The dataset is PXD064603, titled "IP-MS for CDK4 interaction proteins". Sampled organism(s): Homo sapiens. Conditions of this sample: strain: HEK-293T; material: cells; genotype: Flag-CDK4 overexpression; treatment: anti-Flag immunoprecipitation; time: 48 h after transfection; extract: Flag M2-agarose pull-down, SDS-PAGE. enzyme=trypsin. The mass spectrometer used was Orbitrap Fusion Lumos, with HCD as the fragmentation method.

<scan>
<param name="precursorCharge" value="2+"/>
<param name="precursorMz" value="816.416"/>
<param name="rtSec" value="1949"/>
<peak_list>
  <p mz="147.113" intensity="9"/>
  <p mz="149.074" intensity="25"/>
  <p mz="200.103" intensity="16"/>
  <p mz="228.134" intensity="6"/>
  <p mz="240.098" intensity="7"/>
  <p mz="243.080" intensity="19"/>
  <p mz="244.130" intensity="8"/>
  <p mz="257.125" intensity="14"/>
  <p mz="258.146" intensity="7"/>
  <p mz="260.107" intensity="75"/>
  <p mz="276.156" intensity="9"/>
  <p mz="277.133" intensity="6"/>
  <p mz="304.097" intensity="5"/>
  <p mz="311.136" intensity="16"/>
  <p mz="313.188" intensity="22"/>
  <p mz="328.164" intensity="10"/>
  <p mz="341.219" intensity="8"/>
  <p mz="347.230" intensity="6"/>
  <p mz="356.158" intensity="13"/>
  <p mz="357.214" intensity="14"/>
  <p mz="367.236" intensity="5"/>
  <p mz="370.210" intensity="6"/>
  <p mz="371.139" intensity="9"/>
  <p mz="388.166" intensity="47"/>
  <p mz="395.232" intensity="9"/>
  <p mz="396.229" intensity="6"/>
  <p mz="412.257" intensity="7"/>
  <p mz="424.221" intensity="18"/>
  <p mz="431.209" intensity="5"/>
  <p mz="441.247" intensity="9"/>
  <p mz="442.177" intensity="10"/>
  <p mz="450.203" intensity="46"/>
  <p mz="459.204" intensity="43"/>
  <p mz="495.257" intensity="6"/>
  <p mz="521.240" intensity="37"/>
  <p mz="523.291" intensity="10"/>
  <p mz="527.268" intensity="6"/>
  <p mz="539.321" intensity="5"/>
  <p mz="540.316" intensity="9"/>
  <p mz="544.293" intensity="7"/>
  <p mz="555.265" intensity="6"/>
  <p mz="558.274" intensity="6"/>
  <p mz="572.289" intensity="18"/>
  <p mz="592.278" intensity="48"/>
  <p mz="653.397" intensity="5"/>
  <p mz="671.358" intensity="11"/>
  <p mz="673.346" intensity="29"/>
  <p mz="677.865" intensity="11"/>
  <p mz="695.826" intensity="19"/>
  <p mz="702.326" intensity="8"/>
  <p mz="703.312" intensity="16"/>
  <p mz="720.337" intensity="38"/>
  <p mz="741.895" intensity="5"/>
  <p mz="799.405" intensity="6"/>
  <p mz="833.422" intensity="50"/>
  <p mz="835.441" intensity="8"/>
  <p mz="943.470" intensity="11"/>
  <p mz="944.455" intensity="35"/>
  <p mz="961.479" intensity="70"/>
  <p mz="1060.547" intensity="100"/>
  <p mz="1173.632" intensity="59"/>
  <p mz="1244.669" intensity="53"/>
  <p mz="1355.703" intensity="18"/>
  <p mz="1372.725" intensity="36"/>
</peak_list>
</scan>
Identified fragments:
147.113  y1
276.156  y2
450.203  y3
521.240  y4
592.278  y5
720.337  y6
833.422  y7
961.479  y8
1060.547  y9
1173.632  y10
1244.669  y11
1372.725  y12
260.107  b2
388.166  b3
459.204  b4
572.289  b5
671.358  b6
258.146  y2-18
702.326  y6-18
703.312  y6-17
943.470  y8-18
944.455  y8-17
1355.703  y12-17
677.865  y12-18^2
741.895  y13-18^2
243.080  b2-17
371.139  b3-17
442.177  b4-17
555.265  b5-17
431.209  a4
544.293  a5
200.103  int. QA
228.134  int. VQ
257.125  int. QQ
304.097  int. C(+71.04)E
313.188  int. QAL
328.164  int. QQA
341.219  int. LVQ
370.210  int. QLQ
412.257  int. QALV
441.247  int. QQAL
Putative peptide: MQQALVQLQAAC(+71.04)EK
Confidence: 0.90
Calculated monoisotopic mass: 1630.8171 Da; Matched intensity: 81%; Bond coverage: 12 of 13; Measured neutral mass: 1630.817 Da; Residues the ladder does not order: M1-Q2